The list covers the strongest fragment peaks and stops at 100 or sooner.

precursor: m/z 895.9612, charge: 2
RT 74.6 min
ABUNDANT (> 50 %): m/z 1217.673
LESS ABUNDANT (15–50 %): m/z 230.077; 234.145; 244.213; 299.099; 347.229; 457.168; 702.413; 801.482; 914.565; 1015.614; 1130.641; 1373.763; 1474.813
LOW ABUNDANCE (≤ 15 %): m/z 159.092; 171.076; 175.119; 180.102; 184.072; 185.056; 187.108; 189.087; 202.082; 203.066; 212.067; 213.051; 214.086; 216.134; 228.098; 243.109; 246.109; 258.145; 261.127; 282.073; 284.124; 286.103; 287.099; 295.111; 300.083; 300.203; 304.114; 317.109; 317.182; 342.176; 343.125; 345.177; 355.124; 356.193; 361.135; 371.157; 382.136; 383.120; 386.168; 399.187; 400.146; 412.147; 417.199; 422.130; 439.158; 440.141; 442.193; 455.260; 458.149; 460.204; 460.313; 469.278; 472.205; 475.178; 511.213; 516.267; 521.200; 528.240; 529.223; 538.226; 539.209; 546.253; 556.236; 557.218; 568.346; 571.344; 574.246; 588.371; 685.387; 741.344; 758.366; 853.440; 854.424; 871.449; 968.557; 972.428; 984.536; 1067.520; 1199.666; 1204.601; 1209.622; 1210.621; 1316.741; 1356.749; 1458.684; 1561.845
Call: NDSTGVSDTIVNQLLSK (0.99)
Chemical formula: C74H127N21O30
Theoretical neutral mass: 1789.9058 Da
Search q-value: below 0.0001
Protein match: Vesicle-fusing ATPase (EHI_004640, C4LYS4)
Position in protein: 330-346
Species: Entamoeba histolytica
Measured neutral mass: 1789.908 Da
Stretches of unproven order: N1-D2, S16-K17
Marked peaks: 171.076 internal ST-H2O, 185.056 internal DS-H2O, 187.108 internal VS, 189.087 internal ST, 202.082 a2, 203.066 internal DS, 212.067 b2-H2O, 213.051 b2-NH3, 216.134 y2-H2O, 228.098 internal STG-H2O, 230.077 b2, 234.145 y2, 243.109 internal NQ, 246.109 internal STG, 258.145 internal TGV, 286.103 internal DST-H2O, 299.099 b3-H2O, 300.083 b3-NH3, 304.114 internal DST, 317.109 b3, 342.176 internal VNQ, 345.177 internal STGV, 347.229 y3, 356.193 internal NQL, 361.135 internal DSTG, 400.146 b4-H2O, 417.199 internal SDTI, 455.260 internal IVNQ, 457.168 b5-H2O, 458.149 b5-NH3, 460.313 y4, 469.278 internal NQLL, 475.178 b5, 546.253 a6, 556.236 b6-H2O, 557.218 b6-NH3, 571.344 y5-NH3, 574.246 b6, 588.371 y5, 685.387 y6-NH3, 702.413 y6, 801.482 y7, 914.565 y8, 972.428 b10-H2O, 1015.614 y9, 1130.641 y10, 1199.666 y11-H2O, 1217.673 y11, 1316.741 y12, 1373.763 y13, 1474.813 y14, 1561.845 y15

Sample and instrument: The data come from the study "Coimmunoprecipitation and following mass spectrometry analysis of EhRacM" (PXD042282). Organism: Entamoeba histolytica HM-1:IMSS. Sample details: strain: HM-1:IMSS; material: trophozoites; genotype: HA-EhRacM overexpression; treatment: DSP crosslinking; medium: BIS medium; extract: anti-HA co-immunoprecipitation eluate. Cleavage enzyme: trypsin. The instrument in this experiment was Orbitrap Fusion Lumos.